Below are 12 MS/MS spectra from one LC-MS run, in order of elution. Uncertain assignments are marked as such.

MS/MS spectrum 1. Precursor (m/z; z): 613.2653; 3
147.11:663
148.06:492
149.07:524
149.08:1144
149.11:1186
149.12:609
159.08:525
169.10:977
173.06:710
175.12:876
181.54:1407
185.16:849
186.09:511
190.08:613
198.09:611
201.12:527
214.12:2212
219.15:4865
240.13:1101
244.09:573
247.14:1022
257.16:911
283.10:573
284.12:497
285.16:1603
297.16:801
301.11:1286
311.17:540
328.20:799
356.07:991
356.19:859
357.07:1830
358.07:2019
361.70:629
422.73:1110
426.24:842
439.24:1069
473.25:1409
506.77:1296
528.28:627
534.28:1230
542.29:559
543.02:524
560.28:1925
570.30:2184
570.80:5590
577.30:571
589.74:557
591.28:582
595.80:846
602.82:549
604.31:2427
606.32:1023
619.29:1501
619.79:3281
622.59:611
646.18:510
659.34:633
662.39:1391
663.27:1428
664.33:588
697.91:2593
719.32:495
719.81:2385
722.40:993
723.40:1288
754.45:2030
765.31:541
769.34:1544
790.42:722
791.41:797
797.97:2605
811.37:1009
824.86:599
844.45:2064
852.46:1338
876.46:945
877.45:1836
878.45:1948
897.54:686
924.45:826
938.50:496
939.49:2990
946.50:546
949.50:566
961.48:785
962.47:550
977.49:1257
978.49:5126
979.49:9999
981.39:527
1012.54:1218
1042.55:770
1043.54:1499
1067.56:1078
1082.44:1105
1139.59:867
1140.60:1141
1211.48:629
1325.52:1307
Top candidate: DGQVINETSQ[Deamidated]HHDDLE
Confidence: strong
Cleavages seen: 9 of 15; Protein's organism: Homo sapiens
Labelled peaks:
- y12++, 719.81
- y13++, 769.34
- y11++, 663.27
- y11+, 1325.52
- b3+, 301.11
- y9+, 1082.44
- b2+, 173.06
- y10+, 1211.48
- y14-NH3++, 824.86
- b3-H2O+, 283.10
- y6+, 765.31
- y8+, 981.39
- y1+, 148.06

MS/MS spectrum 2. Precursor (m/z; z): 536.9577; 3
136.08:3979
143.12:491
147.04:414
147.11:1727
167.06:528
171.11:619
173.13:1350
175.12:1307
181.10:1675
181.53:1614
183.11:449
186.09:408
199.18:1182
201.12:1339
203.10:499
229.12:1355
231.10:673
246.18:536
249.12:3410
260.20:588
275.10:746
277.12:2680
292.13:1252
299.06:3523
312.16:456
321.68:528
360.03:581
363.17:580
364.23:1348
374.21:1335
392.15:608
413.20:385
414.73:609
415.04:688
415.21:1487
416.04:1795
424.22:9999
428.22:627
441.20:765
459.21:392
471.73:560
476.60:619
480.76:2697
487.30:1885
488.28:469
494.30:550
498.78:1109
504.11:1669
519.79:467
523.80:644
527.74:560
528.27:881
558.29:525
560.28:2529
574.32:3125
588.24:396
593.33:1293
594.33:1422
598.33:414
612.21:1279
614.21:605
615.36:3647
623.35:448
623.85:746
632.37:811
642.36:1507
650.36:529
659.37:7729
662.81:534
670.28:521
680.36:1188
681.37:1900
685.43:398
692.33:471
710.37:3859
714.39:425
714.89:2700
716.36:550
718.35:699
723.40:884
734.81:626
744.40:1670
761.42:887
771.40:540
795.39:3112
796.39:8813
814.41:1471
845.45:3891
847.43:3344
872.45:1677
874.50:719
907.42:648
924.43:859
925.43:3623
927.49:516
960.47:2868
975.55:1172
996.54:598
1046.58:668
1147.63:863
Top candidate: YQAVTATLEEK[Lactyl]RK
Confidence: moderate
Labelled peaks:
- y11++, 659.37
- Y immonium, 136.08
- y9++, 574.32
- b9-NH3+, 960.47
- y12-NH3++, 714.89
- y1+, 147.11
- b2+, 292.13
- y7+, 975.55
- y5+, 761.42
- y12++, 723.40
- y9+, 1147.63
- y4+, 632.37
- int EEK[Lactyl]-H2O, 441.20
- y10++, 623.85
- b2-NH3+, 275.10
- y6+, 874.50
- y8+, 1046.58
- y8++, 523.80
- b3+, 363.17
- y11-H2O++, 650.36
- y7++, 488.28
- y12-H2O++, 714.39
- int EEK[Lactyl], 459.21

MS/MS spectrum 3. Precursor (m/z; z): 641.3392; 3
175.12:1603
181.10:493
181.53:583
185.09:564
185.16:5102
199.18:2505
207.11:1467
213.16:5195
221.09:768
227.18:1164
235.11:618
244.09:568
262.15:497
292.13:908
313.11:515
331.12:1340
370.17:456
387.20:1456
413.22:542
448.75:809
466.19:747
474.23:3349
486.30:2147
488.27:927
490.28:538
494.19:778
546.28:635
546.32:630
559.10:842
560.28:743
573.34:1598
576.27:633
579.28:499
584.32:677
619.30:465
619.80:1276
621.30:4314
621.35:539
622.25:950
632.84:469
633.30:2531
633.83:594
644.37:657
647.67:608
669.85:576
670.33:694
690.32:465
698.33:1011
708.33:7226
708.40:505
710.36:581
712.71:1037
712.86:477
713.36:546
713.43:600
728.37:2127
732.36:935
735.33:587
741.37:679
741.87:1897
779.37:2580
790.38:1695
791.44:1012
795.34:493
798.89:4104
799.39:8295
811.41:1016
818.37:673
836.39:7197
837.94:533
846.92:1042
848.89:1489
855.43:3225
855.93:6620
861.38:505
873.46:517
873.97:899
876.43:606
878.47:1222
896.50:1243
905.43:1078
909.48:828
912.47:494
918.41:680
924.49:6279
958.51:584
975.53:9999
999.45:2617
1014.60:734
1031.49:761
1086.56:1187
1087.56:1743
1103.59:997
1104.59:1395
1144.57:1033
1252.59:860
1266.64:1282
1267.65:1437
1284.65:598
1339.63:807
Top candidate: VLIN[Deamidated]GSAYQPSFASPNKK
Confidence: very strong
Cleavages seen: 12 of 17; Protein's organism: Homo sapiens
Labelled peaks:
- y9+, 975.53
- b2+, 213.16
- a2+, 185.16
- y15++, 798.89
- y16++, 855.43
- y4+, 486.30
- y15-NH3++, 790.38
- y5+, 573.34
- y11+ 13C, 1267.65
- int N[Deamidated]GSA, 331.12
- y11+, 1266.64
- y8+, 878.47
- y10-NH3+, 1086.56
- y16-NH3++, 846.92
- y7+, 791.44
- y10+, 1103.59
- y14-H2O++, 732.36
- y9++, 488.27
- y14++, 741.37
- y6+, 644.37
- y11++, 633.83
- y13++ 13C, 713.36
- y13++, 712.86
- int ASPN, 370.17

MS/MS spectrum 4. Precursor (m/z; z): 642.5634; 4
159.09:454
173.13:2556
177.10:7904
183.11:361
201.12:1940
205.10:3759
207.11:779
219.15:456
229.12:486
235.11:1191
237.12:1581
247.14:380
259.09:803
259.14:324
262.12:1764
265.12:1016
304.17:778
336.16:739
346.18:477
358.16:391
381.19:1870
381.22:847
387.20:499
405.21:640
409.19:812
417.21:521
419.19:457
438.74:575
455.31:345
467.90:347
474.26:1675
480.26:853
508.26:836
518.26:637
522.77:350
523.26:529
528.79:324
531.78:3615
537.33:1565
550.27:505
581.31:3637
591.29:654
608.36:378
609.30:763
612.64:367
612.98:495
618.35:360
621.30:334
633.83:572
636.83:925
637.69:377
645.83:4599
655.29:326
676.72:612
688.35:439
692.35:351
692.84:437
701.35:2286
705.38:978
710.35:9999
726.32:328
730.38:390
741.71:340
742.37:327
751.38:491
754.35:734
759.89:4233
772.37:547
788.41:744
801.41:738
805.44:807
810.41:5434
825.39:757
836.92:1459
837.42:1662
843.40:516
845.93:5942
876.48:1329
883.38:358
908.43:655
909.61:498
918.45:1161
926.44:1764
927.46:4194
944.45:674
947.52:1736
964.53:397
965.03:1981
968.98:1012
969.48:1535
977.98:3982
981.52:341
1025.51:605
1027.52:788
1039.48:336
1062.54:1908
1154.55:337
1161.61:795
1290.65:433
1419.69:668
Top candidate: GFGFVTYATVEEVDAAM[Carbamidomethyl]NARPHK
Confidence: moderate
Labelled peaks:
- a2+, 177.10
- b2+, 205.10
- a6+, 581.31
- a4+, 381.19
- b3+, 262.12
- b9-H2O+, 926.44
- y4+, 537.33
- y6-NH3+, 705.38
- a5+, 480.26
- y3+, 381.22
- b5+, 508.26
- b4+, 409.19
- int GFV, 304.17
- b6+, 609.30
- b8-H2O+, 825.39
- int TYA, 336.16
- b7-H2O+, 754.35
- b9+, 944.45
- b6-H2O+, 591.29
- int GFVT, 405.21
- y9-NH3++, 518.26
- b10-H2O+, 1025.51
- b7+, 772.37
- b8+, 843.40
- int VEE, 358.16
- y5+, 608.36
- b11-H2O+, 1154.55

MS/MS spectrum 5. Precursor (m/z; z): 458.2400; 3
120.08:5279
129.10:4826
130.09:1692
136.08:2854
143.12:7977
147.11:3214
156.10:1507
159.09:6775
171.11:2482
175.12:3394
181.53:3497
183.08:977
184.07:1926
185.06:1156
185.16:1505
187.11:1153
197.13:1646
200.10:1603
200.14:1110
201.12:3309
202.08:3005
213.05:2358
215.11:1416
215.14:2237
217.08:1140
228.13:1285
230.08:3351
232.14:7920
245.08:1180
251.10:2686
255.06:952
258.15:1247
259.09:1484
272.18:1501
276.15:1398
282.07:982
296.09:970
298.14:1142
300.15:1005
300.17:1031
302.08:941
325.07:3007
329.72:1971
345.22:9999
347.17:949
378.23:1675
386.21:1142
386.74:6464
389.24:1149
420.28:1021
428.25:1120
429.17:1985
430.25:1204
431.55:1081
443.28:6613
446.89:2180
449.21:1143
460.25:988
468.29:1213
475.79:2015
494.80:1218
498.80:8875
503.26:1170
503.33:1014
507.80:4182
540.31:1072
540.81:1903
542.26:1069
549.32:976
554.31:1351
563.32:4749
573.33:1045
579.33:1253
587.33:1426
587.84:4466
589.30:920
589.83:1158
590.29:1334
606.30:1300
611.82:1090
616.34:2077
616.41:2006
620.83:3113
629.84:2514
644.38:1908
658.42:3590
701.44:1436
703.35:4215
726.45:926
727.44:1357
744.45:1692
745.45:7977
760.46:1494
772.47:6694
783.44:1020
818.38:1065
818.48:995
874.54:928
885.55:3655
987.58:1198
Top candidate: no reliable match

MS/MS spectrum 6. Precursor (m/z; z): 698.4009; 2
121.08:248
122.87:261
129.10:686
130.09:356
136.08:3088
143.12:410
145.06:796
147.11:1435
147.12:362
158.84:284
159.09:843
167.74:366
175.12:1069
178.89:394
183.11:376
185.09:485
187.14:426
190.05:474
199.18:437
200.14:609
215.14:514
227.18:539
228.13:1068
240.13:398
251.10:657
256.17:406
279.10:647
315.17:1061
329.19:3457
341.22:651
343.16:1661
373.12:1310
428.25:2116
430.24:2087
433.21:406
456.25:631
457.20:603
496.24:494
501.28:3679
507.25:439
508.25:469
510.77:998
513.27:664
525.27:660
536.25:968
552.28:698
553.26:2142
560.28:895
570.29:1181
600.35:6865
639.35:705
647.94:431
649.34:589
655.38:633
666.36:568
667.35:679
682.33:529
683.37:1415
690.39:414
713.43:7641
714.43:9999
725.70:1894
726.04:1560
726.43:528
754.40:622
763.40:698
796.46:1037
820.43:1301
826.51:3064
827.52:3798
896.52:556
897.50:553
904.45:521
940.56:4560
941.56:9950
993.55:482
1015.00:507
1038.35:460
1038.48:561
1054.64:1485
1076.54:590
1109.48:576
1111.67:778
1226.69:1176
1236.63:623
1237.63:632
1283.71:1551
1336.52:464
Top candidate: LGN[Deamidated]GINIIVATPGR
Confidence: very strong
Cleavages seen: 9 of 13; Protein's organism: Homo sapiens
Labelled peaks:
- y7+, 713.43
- y6+, 600.35
- y9+, 940.56
- y5+, 501.28
- y3+, 329.19
- y8+, 826.51
- b6-NH3+, 553.26
- a5+, 428.25
- y4+, 430.24
- b4+, 343.16
- b7+, 683.37
- b6+, 570.29
- y1+, 175.12
- a4+, 315.17
- b8+, 796.46
- b6-H2O+, 552.28
- int INI, 341.22
- a7+, 655.38
- b5+, 456.25
- a2+, 143.12

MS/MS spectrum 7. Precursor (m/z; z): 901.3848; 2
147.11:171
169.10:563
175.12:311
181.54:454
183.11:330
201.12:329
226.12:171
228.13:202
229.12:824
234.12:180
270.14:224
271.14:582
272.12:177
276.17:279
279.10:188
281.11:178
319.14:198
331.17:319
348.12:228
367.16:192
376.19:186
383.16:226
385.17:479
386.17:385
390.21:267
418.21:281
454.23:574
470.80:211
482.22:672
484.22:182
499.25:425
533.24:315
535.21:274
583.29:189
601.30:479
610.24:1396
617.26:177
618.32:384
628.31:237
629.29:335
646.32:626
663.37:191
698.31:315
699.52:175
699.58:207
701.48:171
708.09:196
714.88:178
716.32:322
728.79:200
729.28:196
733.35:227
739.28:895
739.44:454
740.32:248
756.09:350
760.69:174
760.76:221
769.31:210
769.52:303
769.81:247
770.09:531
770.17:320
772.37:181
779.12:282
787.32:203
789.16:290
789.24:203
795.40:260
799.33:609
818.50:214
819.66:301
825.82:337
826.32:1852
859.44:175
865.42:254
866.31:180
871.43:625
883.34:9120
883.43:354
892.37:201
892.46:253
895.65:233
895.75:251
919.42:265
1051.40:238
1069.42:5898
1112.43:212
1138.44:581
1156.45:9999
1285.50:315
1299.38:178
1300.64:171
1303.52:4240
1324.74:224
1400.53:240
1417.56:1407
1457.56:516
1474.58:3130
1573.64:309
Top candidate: LDVGNFSWGSEC[Propionamide]C[Carbamidomethyl]TR
Confidence: strong
Cleavages seen: 12 of 14; Protein's organism: Homo sapiens
Labelled peaks:
- y9+, 1156.45
- y7+, 883.34
- y8+, 1069.42
- y10+, 1303.52
- y12+, 1474.58
- y6+, 826.32
- y11+, 1417.56
- y4+, 610.24
- y5+, 739.28
- b2+, 229.12
- b5-NH3+, 482.22
- b6+, 646.32
- int VGN, 271.14
- y9-H2O+, 1138.44
- y12-NH3+, 1457.56
- b5+, 499.25
- int DVGN, 386.17
- a6+, 618.32
- b6-NH3+, 629.29
- a2+, 201.12
- b7-NH3+, 716.32
- y10-H2O+, 1285.50
- y1+, 175.12
- y13+, 1573.64
- int VGNF, 418.21
- y2+, 276.17
- y8++, 535.21
- b8+, 919.42
- y11-NH3+, 1400.53
- y8-H2O+, 1051.40
- b6-H2O+, 628.31
- b7+, 733.35
- y13++, 787.32
- y12-H2O++, 728.79
- int GNF, 319.14
- y12-NH3++, 729.28
- y7-NH3+, 866.31
- int DVG, 272.12

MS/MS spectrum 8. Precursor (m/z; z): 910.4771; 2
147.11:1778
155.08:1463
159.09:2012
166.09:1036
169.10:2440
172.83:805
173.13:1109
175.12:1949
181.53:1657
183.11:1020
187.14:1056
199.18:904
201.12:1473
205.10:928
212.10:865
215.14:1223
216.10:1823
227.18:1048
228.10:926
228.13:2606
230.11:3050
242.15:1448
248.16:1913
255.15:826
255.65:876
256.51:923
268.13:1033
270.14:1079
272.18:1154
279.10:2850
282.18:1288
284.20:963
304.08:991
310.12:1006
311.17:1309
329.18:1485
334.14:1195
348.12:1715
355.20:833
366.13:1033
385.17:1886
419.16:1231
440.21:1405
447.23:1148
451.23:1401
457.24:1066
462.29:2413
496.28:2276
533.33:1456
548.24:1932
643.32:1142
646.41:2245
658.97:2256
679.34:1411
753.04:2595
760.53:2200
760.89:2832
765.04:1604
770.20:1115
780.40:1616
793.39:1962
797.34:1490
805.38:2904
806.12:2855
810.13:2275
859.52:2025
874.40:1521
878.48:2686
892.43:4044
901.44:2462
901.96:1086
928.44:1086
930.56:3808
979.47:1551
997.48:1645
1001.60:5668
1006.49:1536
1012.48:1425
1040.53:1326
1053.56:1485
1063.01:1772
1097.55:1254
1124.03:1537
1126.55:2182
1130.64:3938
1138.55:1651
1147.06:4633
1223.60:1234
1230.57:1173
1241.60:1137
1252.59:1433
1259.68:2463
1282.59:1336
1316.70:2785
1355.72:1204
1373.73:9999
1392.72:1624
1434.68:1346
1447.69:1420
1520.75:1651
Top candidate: ISVM[Oxidation]GGEQ[Deamidated]AANVLATITK
Confidence: very strong
Cleavages seen: 14 of 17; Protein's organism: Homo sapiens
Labelled peaks:
- y14+, 1373.73
- y10+, 1001.60
- y11+, 1130.64
- y9+, 930.56
- y15++, 760.89
- y13+, 1316.70
- precursor-CH4SO++, 878.48
- y12+, 1259.68
- y4+, 462.29
- y6+, 646.41
- y8+, 859.52
- y2+, 248.16
- y1+, 147.11
- y15+, 1520.75
- b2+, 201.12
- y5+, 533.33
- b3-H2O+, 282.18
- y14-H2O+, 1355.72
- int SVM[Oxidation], 334.14
- b4+, 447.23
- a2+, 173.13
- precursor-NH3++, 901.96
- b2-H2O+, 183.11
- int VLA, 284.20

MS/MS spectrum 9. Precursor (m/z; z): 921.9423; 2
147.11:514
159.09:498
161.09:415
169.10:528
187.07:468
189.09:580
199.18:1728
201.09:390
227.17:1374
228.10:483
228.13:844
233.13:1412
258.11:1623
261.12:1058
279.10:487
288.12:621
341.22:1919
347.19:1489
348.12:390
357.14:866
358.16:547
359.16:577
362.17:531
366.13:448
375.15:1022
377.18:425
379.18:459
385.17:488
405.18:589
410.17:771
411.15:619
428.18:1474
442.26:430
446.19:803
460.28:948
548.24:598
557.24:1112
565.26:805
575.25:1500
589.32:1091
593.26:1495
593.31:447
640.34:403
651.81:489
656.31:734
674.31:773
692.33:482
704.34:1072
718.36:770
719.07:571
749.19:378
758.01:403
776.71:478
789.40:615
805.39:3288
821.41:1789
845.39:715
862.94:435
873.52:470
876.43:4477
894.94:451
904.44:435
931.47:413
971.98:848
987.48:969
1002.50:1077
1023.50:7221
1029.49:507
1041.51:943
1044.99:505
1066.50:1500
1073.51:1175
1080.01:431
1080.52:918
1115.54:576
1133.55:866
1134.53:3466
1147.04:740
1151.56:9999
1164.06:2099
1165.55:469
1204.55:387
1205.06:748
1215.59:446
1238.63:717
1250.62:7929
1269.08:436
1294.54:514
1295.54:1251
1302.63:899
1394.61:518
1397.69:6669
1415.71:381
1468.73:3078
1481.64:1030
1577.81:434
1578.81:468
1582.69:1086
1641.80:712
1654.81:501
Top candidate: STGEAFVQFASQ[Deamidated]EIAEK
Confidence: very strong
Cleavages seen: 13 of 16
Labelled peaks:
- y10+, 1151.56
- y11+, 1250.62
- y9+, 1023.50
- y12+, 1397.69
- y8+, 876.43
- y10-NH3+, 1134.53
- y7+, 805.39
- y13+, 1468.73
- int GEA, 258.11
- b6-H2O+, 575.25
- b6+, 593.26
- y3+, 347.19
- b5-H2O+, 428.18
- y5+, 589.32
- b4+, 375.15
- y4+, 460.28
- b4-H2O+, 357.14
- y10-H2O+, 1133.55
- int VQ, 228.13
- a6+, 565.26
- b5+, 446.19
- b7-H2O+, 674.31
- y6+, 718.36
- int TGE, 288.12
- int GEAF, 405.18
- b2+, 189.09
- int TGEA, 359.16
- y1+, 147.11
- b3-H2O+, 228.10
- int GE, 187.07
- y4-H2O+, 442.26
- a2+, 161.09
- int EA, 201.09

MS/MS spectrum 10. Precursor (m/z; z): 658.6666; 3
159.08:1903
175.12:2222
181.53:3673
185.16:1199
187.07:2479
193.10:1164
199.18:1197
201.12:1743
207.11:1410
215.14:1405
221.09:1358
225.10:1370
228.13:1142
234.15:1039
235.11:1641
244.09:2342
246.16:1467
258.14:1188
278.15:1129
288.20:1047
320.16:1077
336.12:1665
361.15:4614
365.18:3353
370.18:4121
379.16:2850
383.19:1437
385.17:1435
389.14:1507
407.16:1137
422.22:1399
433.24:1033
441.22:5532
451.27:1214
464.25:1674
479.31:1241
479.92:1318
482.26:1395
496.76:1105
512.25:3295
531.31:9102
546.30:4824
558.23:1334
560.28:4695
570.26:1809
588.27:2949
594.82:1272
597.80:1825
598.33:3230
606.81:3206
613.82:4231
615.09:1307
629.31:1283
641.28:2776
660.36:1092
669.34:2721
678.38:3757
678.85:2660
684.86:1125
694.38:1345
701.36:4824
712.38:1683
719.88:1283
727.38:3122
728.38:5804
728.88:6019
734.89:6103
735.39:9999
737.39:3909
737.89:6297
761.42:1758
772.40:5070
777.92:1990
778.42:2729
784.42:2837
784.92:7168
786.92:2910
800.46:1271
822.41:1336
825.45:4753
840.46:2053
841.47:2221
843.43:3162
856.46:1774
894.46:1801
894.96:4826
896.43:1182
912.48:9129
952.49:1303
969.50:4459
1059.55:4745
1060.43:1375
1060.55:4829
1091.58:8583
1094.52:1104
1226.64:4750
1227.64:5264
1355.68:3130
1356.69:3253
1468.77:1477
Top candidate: no confident match

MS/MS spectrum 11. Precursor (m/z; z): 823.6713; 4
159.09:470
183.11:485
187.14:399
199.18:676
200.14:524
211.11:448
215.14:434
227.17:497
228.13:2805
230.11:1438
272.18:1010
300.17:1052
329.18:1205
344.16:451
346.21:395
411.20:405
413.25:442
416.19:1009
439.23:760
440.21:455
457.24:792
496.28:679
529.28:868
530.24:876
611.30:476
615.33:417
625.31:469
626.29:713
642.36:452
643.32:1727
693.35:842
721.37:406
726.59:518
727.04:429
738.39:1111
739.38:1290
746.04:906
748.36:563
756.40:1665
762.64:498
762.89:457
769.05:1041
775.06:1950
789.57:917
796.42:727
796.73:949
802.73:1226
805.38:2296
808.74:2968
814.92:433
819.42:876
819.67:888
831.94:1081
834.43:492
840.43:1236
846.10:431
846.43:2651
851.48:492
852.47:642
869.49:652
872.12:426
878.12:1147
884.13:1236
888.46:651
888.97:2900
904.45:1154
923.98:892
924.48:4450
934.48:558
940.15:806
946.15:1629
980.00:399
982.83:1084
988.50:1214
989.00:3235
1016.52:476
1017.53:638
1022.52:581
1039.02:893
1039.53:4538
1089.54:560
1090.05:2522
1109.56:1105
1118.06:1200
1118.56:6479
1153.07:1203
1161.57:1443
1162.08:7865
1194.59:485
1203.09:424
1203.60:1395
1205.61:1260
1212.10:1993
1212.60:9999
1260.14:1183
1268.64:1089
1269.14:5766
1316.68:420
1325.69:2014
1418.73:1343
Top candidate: unknown

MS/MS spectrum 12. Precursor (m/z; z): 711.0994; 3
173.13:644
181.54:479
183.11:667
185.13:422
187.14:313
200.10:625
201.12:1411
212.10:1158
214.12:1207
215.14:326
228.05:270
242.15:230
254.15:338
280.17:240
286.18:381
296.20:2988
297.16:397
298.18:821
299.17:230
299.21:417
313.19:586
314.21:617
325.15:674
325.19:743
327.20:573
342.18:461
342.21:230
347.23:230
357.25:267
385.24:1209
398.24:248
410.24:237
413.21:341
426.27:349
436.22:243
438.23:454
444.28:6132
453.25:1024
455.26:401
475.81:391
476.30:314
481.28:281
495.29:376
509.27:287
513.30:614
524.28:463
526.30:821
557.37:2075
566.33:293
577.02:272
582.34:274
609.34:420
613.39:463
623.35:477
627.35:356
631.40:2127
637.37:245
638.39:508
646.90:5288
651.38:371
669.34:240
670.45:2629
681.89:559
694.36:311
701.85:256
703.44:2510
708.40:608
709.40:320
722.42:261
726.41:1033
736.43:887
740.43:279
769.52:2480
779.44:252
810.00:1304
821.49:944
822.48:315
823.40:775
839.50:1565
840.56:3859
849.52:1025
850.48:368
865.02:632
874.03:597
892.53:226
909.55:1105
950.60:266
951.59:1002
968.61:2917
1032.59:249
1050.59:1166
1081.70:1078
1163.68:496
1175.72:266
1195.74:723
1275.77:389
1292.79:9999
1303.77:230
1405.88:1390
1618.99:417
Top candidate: VTIAQGGVLPNIQAVLLPK[Lactyl]K
Confidence: moderate
Labelled peaks:
- y11+, 1292.79
- y3+, 444.28
- y11++, 646.90
- y7+, 840.56
- b3-H2O+, 296.20
- y8+, 968.61
- y5+, 670.45
- y12++, 703.44
- y6+, 769.52
- y4+, 557.37
- b9+, 839.50
- b2+, 201.12
- y12+, 1405.88
- y15++, 810.00
- b4+, 385.24
- int GGV, 214.12
- b11+, 1050.59
- int PN, 212.10
- y17++, 909.55
- y9+, 1081.70
- b8+, 726.41
- int PNIQ, 453.25
- y8-NH3+, 951.59
- b9-H2O+, 821.49
- int PK[Lactyl], 298.18
- int LPN, 325.19
- y10+, 1195.74
- b2-H2O+, 183.11
- a2+, 173.13
- int AQ, 200.10
- b3+, 314.21
- b5+, 513.30
- b8-H2O+, 708.40
- y16++, 874.03
- int IAQ, 313.19
- int GGVL, 327.20
- y11-NH3++, 638.39
- b12+, 1163.68
- int PNIQAV, 623.35
- int PNIQA, 524.28
- int QGGV, 342.18
- int IA, 185.13
- b7-H2O+, 609.34
- y15+, 1618.99
- y11-NH3+, 1275.77
- int TIA, 286.18
- b5-H2O+, 495.29
- b7+, 627.35
- y3-H2O+, 426.27
- int TI, 215.14
- y8-NH3++, 476.30
- int TI-CO, 187.14
- a4+, 357.25
- b11-H2O+, 1032.59
- int IQ, 242.15
- y2+, 347.23
- int QAV, 299.17

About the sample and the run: The sample was taken from Homo sapiens. Digestion of the proteins employed trypsin. Fragmentation by HCD; spectra measured on Orbitrap Fusion Lumos.